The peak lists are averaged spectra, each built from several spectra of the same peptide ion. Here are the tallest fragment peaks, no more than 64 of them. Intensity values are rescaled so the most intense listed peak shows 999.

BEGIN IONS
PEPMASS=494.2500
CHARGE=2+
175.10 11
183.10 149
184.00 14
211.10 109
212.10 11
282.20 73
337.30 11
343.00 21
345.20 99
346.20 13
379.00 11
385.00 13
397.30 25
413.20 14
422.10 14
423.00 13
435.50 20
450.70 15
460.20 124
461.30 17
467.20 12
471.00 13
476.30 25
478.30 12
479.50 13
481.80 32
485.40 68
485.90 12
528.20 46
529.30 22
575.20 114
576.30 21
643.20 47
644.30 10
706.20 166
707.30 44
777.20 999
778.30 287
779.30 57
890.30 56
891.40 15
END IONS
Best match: PIAMDDGLR
Probability correct: 99%
Calculated monoisotopic mass: 986.4855 Da
Intensity explained: 87%
Interpreted peaks: y7 at 777.20; y7 iso1 at 778.30; y6 at 706.20; a2 at 183.10; y4 at 460.20; y5 at 575.20; b2 at 211.10; y3 at 345.20; b3 at 282.20; precursor-H2O++ at 485.40; y8 at 890.30; b6 at 643.20; b5 at 528.20; y6 iso1 at 707.30; b5 iso1 at 529.30; y5 iso1 at 576.30; y4 iso1 at 461.30; y8 iso1 at 891.40; b4 at 413.20; y1 at 175.10; b6 iso1 at 644.30

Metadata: Species: Escherichia coli. Fragmented using CID. Fragment m/z values are accurate only to about 0.5.